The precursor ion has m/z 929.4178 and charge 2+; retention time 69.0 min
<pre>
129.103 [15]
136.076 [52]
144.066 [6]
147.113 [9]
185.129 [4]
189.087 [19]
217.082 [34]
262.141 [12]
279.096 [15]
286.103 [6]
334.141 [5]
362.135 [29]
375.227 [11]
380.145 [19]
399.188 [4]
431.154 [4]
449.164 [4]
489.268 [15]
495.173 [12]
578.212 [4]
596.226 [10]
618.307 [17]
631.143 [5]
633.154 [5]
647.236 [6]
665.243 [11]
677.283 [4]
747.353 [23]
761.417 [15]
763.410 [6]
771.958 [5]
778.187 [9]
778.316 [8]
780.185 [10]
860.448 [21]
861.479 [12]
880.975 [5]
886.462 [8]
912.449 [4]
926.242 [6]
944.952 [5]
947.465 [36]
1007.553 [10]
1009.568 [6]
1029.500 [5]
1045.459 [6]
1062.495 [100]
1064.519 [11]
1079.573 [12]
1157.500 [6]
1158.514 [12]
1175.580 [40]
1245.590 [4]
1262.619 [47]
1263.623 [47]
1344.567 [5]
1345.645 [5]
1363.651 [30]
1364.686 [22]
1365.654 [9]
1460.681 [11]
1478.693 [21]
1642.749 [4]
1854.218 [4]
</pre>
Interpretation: DTYDTSIDSLEENLDK
P(correct): 0.99
Competing matches: none
Molecular formula: C77H120N18O35
Calculated monoisotopic mass: 1856.8163 Da
Share of listed intensity explained: 74%
Backbone bonds with an ion: 14 of 15
Precursor neutral mass: 1856.821 Da
Order not fixed by the main ion series: D1-T2
Peak labels:
mz,ion
147.11,y1
262.14,y2
375.23,y3
489.27,y4
618.31,y5
747.35,y6
860.45,y7
947.47,y8
1062.50,y9
1175.58,y10
1262.62,y11
1363.65,y12
1478.69,y13
217.08,b2
380.15,b3
495.17,b4
596.23,b5
129.10,y1-18
1045.46,y9-17
1245.59,y11-17
1345.65,y12-18
1460.68,y13-18
362.14,b3-18
578.21,b5-18
665.24,b6-18
778.32,b7-18
189.09,a2
279.10,int(YD)
136.08,imm(Y)
1263.62,y11 M+1

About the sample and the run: Source organism: Homo sapiens. Conditions of this sample: strain: U2OS; treatment: untreated; time: 0 h; extract: His10-SUMO-2 conjugate purification (denaturing). The spectra were recorded with HCD fragmentation.